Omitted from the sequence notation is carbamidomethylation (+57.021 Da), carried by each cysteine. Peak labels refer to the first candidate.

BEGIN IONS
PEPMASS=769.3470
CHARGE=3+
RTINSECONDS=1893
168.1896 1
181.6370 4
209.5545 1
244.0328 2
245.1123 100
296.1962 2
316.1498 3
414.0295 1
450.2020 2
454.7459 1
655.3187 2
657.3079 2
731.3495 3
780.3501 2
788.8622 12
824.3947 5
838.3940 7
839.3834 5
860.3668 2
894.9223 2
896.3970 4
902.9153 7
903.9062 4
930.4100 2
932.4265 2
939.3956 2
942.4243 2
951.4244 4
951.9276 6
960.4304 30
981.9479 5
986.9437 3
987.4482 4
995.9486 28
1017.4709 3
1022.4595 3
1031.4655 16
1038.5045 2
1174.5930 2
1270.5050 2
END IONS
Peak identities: 245.1123: y2 +PE; 316.1498: y3 +A; 731.3495: b14++; 788.8622: b15++ +D; 838.3940: b16++ +V; 902.9153: b17++ +E; 960.4304: b18++ +D; 995.9486: b19++ +A; 1031.4655: b20++ +A; 296.1962: b3-H2O; 951.4244: b18-H2O++; 986.9437: b19-H2O++; 1022.4595: b20-H2O++; 951.9276: b18-H2O++ iso1; 987.4482: b19-H2O++ iso1
Assignment: LSLTGGFSHHHATDDVEDAAPE - 90%
Chemical formula: C98H144N28O37
Precursor mass error: -2.4 ppm
Intensity explained: 78%
Precursor neutral mass: 2305.019 Da
Termini: one end was not made by the enzyme
Residues the ladder does not order: L1-D14, P21-E22

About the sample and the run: organism=Saccharomyces cerevisiae. Sample conditions: strain: BY4741; material: isolated vacuoles; genotype: vps35 deletion; time: stationary phase. Proteolytic enzyme: trypsin. Mass spectrometer: Orbitrap Eclipse. Fragmentation method: HCD.